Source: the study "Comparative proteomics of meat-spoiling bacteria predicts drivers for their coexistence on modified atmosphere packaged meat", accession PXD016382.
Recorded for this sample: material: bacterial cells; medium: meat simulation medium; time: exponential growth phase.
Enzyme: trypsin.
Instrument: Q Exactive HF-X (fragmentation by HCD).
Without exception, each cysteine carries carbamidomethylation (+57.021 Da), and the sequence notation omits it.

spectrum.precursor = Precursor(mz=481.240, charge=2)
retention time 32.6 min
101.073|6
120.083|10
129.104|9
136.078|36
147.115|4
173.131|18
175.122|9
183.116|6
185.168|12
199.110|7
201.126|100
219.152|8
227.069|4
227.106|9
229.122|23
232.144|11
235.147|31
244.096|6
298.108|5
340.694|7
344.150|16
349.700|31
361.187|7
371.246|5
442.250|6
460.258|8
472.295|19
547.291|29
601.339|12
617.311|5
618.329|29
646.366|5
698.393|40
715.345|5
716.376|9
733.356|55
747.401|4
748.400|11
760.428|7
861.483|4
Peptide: DLDASVEGR
Match confidence: 99%
Modified residues: none
Calculated mass: 960.4512 Da
Share of listed intensity explained: 47%
Backbone bonds with an ion: 7 of 8
Protein: Hypoxanthine phosphoribosyltransferase (hpt, A0A1D2L0M0)
Position in protein: 84-92
Protein's organism: Brochothrix thermosphacta
Assignments:
175.122: y_1 +R
232.144: y_2 +G
361.187: y_3 +E
460.258: y_4 +V
547.291: y_5 +S
618.329: y_6 +A
733.356: y_7 +D
229.122: b_2 +DL
344.150: b_3 +D
442.250: y_4-18
715.345: y_7-18
201.126: a_2